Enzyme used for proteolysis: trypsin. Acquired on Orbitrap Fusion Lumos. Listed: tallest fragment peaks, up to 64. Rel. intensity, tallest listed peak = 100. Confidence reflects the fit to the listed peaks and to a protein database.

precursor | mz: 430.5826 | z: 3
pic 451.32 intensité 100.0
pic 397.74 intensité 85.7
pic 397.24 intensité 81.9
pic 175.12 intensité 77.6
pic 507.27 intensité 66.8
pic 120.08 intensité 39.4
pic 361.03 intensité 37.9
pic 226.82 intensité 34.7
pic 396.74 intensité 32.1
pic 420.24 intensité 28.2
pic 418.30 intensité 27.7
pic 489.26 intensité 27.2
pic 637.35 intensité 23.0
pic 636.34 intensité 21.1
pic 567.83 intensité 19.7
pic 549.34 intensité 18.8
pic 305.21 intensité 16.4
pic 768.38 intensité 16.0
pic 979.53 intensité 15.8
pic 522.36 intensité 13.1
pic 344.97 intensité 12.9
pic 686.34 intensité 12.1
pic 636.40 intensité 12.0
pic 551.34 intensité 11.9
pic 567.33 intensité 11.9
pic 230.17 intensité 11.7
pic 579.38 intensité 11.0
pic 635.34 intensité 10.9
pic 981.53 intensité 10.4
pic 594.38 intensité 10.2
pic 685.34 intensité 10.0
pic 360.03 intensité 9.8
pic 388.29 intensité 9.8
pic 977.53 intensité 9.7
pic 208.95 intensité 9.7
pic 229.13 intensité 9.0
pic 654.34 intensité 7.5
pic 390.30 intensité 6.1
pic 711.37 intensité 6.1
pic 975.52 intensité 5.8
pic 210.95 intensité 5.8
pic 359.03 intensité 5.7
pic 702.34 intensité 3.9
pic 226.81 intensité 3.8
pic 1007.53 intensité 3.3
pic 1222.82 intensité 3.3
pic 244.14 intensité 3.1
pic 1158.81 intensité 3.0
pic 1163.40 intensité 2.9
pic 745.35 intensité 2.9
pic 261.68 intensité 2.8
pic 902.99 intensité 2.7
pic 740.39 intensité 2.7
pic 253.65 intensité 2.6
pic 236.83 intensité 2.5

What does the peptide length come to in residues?
Length: 7 residues.

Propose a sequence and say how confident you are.
[+304.2071]-N[+0.9840]SFGGAK[+304.2071]
Certainty: 0.99

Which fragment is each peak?
120.08 -> imm(F) | 261.68 -> y2^2+ | 305.21 -> tag ion | 420.24 -> b1 | 451.32 -> y1 | 489.26 -> b2-H2O | 507.27 -> b2 | 522.36 -> y2 | 579.38 -> y3 | 636.40 -> y4 | 654.34 -> b3 | 711.37 -> b4 | 740.39 -> a5 | 768.38 -> b5

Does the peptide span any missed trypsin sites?
Zero.

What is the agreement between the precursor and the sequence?
Error in ppm: -1.0 (calculated m/z 430.5830).

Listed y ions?
y1, y2, y3 and y4.